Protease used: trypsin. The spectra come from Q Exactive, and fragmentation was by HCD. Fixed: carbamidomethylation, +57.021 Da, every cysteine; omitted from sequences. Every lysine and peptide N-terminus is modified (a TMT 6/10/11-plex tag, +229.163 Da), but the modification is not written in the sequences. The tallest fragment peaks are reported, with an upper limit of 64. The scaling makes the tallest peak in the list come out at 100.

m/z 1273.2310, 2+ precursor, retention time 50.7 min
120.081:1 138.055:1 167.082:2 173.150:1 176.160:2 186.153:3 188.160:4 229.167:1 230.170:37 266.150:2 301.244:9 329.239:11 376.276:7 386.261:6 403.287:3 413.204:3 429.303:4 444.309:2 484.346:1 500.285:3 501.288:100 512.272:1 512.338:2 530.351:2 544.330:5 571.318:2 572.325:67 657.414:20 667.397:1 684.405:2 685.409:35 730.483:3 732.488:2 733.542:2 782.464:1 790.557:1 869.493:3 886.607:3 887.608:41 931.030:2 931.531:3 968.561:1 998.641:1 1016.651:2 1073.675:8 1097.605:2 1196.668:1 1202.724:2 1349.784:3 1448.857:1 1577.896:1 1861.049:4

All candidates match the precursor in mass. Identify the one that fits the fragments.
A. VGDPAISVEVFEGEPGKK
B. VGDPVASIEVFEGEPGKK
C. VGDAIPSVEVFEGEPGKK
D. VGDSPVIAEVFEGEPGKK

C

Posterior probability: 99%
What each peak is: [(120.081, "immonium F"), (230.170, "tag ion"), (301.244, "a1"), (329.239, "b1"), (376.276, "y1"), (386.261, "b2"), (413.204, "internal-PSVE"), (501.288, "b3"), (512.272, "internal-PSVEV"), (512.338, "internal-PGK"), (544.330, "a4"), (572.325, "b4"), (657.414, "a5"), (667.397, "b5-H2O"), (685.409, "b5"), (733.542, "y2"), (782.464, "b6"), (790.557, "y3"), (869.493, "b7"), (887.608, "y4"), (931.030, "y13++"), (931.531, "y13++ isotope"), (968.561, "b8"), (998.641, "y5-H2O"), (1016.651, "y5"), (1073.675, "y6"), (1097.605, "b9"), (1196.668, "b10"), (1202.724, "y7"), (1349.784, "y8"), (1448.857, "y9"), (1577.896, "y10"), (1861.049, "y13")]